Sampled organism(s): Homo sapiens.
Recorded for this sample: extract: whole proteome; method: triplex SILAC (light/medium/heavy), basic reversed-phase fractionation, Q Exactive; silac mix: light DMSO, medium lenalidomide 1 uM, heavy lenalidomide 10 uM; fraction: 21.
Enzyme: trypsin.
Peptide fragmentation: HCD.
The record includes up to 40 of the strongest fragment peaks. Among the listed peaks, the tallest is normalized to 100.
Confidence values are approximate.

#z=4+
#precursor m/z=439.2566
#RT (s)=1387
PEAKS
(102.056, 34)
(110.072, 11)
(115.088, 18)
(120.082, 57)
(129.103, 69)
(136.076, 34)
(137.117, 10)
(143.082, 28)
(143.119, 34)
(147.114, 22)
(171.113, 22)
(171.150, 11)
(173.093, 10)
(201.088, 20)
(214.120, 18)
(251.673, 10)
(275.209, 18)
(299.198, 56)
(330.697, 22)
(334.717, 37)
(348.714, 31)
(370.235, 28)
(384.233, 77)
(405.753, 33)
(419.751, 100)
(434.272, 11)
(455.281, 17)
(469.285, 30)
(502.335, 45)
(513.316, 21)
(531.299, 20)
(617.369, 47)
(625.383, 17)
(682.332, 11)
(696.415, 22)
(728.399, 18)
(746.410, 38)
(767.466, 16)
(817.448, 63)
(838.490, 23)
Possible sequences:
#1 RKSPGVAAAVAEDGGLKK (0.99)
Formula: C75H132N24O24 | Calculated mass: 1752.9846 Da | Protein's organism: Homo sapiens | Measured neutral mass: 1752.997 Da | Residues whose order the peaks leave open: R1-V6, G14-L16
Annotation:
mz,ion
147.11,y1
275.21,y2
502.34,y5
251.67,y5 2+
617.37,y6
746.41,y7
817.45,y8
625.38,b6
696.42,b7
348.71,b7 2+
384.23,b8 2+
838.49,b9
419.75,b9 2+
129.10,y1-H2O
728.40,y7-H2O
115.09,int. AA-CO
143.08,int. AA
143.12,int. VA-CO
171.11,int. VA
173.09,int. AE-CO
201.09,int. AE
214.12,int. AAA
102.06,immonium E